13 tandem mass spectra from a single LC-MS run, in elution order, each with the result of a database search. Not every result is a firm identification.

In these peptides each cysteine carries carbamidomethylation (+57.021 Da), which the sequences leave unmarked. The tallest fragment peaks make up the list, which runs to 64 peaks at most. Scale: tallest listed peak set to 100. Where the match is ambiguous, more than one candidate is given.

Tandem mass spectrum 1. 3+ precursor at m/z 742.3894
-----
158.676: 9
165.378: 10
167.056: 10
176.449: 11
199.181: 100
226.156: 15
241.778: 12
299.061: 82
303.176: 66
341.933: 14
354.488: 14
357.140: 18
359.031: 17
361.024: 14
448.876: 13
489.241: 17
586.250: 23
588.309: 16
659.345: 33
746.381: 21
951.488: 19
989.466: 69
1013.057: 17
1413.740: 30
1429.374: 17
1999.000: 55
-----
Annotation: 199.18 [a2] | 226.16 [PK internal] | 303.18 [y3] | 357.14 [PGDS internal] | 489.24 [y5] | 586.25 [PGDSTQ internal] | 588.31 [y6] | 659.35 [y7] | 746.38 [y8] | 989.47 [y11] | 1413.74 [y15] | 1999.00 [y21]
Likeliest peptide: IIPGDSTQPKAKGDASAVADGAR (90%)

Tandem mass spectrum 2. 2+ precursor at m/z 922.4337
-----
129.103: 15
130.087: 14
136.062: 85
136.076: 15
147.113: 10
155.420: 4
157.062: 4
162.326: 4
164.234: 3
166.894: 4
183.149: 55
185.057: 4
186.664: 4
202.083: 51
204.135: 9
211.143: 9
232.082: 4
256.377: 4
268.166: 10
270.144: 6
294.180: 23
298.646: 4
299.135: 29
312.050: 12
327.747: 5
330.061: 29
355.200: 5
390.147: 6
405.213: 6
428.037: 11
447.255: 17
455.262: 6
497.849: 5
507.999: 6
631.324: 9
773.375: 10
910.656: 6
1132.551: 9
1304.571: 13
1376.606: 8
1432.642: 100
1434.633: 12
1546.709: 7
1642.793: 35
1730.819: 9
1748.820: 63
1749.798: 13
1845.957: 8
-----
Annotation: 129.10 [y1-H2O] | 130.09 [y1-NH3] | 136.08 [Imm-Y] | 147.11 [y1] | 185.06 [b2-NH3] | 202.08 [b2] | 268.17 [PLG internal] | 294.18 [y2] | 299.14 [b3] | 405.21 [y3-H2O] | 773.38 [y12²⁺] | 1132.55 [y8] | 1432.64 [y11] | 1642.79 [y13]
Likeliest peptide: SNPLGENFNYREEFK (90%)

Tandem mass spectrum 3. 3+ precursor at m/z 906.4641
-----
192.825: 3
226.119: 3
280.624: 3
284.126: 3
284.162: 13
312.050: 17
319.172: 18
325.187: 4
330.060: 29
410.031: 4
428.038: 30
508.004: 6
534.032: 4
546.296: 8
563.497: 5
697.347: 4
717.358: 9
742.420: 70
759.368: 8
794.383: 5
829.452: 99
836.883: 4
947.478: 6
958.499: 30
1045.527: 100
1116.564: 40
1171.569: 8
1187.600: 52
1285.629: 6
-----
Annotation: 284.13 [PGE internal] | 284.16 [SPV internal] | 319.17 [y3] | 325.19 [PVQ internal] | 546.30 [y5] | 697.35 [b7-H2O] | 742.42 [y7] | 829.45 [y8] | 958.50 [y9] | 1045.53 [y10] | 1116.56 [y11] | 1187.60 [y12]
Likeliest peptide: GDQSLTLKPGESAFVAASESPVQVSGR (90%)

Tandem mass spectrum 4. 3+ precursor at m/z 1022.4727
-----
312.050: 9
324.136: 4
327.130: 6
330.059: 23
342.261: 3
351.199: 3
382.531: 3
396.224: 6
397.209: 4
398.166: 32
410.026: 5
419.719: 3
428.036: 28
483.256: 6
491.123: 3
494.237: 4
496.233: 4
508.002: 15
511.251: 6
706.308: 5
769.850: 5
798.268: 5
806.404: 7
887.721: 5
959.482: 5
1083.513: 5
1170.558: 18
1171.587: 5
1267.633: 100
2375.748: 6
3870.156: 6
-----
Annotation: 327.13 [b3] | 398.17 [b4] | 483.26 [a5] | 511.25 [b5] | 806.40 [y8]
Likeliest peptide: DPNAIPSDEHHFTLNSPNSWAPAAYDAK (60%)

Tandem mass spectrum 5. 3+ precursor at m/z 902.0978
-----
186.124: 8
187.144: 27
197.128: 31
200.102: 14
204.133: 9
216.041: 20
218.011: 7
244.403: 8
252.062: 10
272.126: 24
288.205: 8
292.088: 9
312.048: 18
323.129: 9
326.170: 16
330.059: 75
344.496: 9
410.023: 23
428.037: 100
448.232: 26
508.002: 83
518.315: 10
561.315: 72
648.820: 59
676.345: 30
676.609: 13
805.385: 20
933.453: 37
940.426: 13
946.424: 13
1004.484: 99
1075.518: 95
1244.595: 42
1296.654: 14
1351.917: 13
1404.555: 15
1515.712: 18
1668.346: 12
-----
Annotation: 187.14 [a2] | 197.13 [b2-H2O] | 200.10 [AQ internal] | 288.21 [y2] | 326.17 [b3-H2O] | 448.23 [y3] | 561.32 [y4] | 676.35 [y5] | 805.39 [y6] | 933.45 [y7] | 1004.48 [y8] | 1075.52 [y9] | 1244.60 [b13]
Likeliest peptide: LTEAGATSAHYAAWAQAAQEDICLR (90%)

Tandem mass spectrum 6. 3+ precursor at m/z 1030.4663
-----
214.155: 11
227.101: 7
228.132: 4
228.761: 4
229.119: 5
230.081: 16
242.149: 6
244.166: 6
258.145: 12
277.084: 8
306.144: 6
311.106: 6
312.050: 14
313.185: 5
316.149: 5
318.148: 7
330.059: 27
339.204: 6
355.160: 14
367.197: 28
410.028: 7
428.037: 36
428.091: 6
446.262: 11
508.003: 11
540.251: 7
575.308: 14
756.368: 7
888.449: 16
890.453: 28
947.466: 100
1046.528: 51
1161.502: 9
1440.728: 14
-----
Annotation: 227.10 [PE internal] | 229.12 [ID internal] | 258.15 [y2-H2O] | 277.08 [M[Oxidation]E internal] | 311.11 [YM[Oxidation] internal] | 316.15 [SID internal] | 318.15 [b3] | 355.16 [PEQ internal] | 446.26 [y4] | 575.31 [y5] | 890.45 [y8] | 947.47 [y9] | 1046.53 [y10] | 1161.50 [b10]
Likeliest peptide: GIM[Oxidation]EGEYDHLPEQAFYM[Oxidation]VGSIDEAVEK (90%)

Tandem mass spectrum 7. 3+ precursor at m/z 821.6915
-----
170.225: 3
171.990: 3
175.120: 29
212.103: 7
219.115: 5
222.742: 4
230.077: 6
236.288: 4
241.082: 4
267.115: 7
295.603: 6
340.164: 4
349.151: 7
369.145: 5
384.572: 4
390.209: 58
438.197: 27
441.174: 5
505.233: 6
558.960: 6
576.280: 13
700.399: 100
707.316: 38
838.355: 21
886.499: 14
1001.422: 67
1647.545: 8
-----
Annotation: 175.12 [y1] | 349.15 [SFN internal] | 390.21 [y4] | 505.23 [y5] | 576.28 [y6] | 707.32 [y7] | 838.36 [y8] | 1001.42 [b9]
Likeliest peptide: DGQEEQQVSFNSIYMMADSGAR (55%); or NGEEEQQVSFNSIYMMADSGAR (35%)
More than one sequence is compatible with the scan.

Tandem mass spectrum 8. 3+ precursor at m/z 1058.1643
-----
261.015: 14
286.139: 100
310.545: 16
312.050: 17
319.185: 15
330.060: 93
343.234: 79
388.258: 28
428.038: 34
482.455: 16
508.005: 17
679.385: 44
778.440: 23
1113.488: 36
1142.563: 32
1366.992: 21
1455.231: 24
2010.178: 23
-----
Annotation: 286.14 [b3] | 388.26 [y4] | 679.39 [y7] | 778.44 [y8] | 1142.56 [y11]
Likeliest peptide: VADLDPAYHDLTEADFQESYNVGSFAIGK (60%)

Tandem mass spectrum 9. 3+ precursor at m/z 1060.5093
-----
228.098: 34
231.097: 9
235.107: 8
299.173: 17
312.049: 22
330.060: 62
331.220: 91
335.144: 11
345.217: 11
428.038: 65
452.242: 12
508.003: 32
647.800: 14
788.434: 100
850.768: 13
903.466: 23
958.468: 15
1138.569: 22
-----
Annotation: 228.10 [b3-H2O] | 235.11 [FS internal] | 331.22 [y2] | 452.24 [y8²⁺] | 788.43 [y7] | 903.47 [y8] | 1138.57 [y21²⁺]
Likeliest peptide: GTSVFSGHMGELVASELCTVVDDGTIADRR (60%)

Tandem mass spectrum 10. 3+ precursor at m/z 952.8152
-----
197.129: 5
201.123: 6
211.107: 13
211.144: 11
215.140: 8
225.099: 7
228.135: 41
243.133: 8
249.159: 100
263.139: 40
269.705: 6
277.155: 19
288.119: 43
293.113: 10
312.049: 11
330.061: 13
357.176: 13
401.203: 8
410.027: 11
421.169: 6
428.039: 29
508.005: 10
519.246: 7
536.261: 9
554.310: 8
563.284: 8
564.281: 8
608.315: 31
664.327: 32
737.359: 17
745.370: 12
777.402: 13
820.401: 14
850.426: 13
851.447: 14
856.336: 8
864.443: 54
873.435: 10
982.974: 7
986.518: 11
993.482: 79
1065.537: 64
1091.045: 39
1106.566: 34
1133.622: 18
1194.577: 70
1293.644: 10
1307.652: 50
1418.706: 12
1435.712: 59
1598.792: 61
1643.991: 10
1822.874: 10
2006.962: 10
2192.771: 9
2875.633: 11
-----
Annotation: 211.14 [IP internal] | 215.14 [EI-CO internal] | 225.10 [SH internal] | 243.13 [EI internal] | 249.16 [a2] | 277.16 [b2] | 288.12 [TGE internal] | 401.20 [TGEI internal] | 608.32 [y5] | 737.36 [y6] | 745.37 [PLFSHY internal] | 850.43 [y7] | 1065.54 [y9] | 1194.58 [y10] | 1307.65 [y11] | 1418.71 [y12-NH3] | 1435.71 [y12] | 1598.79 [y13] | 1822.87 [y15] | 2006.96 [b17]
Likeliest peptide: LYTGEIPLFSHYQIESQIESAFQR (90%)

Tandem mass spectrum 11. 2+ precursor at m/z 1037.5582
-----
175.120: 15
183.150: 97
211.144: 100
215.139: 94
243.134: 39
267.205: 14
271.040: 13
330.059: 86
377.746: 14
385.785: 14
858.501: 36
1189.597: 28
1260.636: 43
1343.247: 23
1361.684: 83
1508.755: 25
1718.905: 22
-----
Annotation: 175.12 [y1] | 183.15 [LP-CO internal] | 211.14 [LP internal] | 215.14 [a2] | 243.13 [b2] | 858.50 [y7] | 1189.60 [y10] | 1260.64 [y11] | 1361.68 [y12] | 1508.76 [y13] | 1718.91 [y15]
Likeliest peptide: ELLPIFTAESDQLELLSR (90%)

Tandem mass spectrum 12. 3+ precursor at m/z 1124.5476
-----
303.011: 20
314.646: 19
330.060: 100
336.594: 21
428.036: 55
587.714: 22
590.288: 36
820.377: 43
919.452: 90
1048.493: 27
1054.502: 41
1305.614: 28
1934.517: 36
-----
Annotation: 590.29 [y5] | 820.38 [y7] | 919.45 [y8] | 1048.49 [y9] | 1054.50 [b9] | 1305.61 [y12]
Likeliest peptide: KMDAFIQYGIVAGVQAMQDSGLEVTEENATR (60%)

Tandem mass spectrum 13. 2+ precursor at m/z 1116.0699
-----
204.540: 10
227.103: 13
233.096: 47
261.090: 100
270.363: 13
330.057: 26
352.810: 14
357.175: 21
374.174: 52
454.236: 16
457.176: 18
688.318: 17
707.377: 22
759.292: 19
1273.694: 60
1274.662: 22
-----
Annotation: 233.10 [a2] | 261.09 [b2] | 357.18 [NEL internal] | 374.17 [b3] | 707.38 [y7] | 1273.69 [y12]
Likeliest peptide: EMLIADGIDPNELLSTMAAVK (60%)

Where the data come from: Phosphopeptide enrichment by HAMMOC; proteomics LC-MS/MS processed with MaxQuant. enzyme=trypsin.